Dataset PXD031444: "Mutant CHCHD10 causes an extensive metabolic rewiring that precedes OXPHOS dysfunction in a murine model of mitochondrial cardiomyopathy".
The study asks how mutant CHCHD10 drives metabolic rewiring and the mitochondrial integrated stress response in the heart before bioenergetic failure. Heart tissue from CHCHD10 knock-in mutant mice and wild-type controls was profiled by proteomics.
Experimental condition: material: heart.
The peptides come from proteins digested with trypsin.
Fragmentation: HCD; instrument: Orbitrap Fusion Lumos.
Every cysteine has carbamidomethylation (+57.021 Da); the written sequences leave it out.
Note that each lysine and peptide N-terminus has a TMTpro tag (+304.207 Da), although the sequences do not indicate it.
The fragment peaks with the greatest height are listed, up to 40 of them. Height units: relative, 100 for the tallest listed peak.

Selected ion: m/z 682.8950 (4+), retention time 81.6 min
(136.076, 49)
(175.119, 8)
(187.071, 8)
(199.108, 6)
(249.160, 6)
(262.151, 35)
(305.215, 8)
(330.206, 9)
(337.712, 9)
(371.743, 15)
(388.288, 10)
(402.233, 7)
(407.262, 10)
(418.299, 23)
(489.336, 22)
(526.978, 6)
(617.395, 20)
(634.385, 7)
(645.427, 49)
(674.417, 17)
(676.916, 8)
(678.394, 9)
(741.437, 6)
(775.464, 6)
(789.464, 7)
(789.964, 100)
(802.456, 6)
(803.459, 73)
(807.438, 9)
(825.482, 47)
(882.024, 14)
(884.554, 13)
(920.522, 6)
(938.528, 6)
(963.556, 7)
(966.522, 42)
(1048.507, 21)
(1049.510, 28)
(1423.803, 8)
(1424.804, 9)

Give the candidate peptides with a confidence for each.
1) LAQGEYIAPEKIENIYLR (99%)

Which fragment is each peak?
immonium Y 136.076 | y1 175.119 | int(GE) 187.071 | tag ion 305.215 | b1 418.299 | b2 489.336 | y10+++ 526.978 | b3 617.395 | b4 674.417 | y8++ 676.916 | y5 678.394 | y9++ 741.437 | a5 775.464 | y10++ 789.964 | b5 803.459 | y6 807.438 | y11++ 825.482 | y12++ 882.024 | y7 920.522 | a6 938.528 | y13++ 963.556 | b6 966.522

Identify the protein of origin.
Long-chain-fatty-acid--CoA ligase 1 (Acsl1, P41216), residues 563 to 580.

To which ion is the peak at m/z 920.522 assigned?
The ion at m/z 920.522 is y7, corresponding to the last 7 residues (IENIYLR), charge 1+.

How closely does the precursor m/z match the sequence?
Referenced to the computed m/z of 682.8937, the error is +1.9 ppm.

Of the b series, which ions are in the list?
b1, b2, b3, b4, b5 and b6.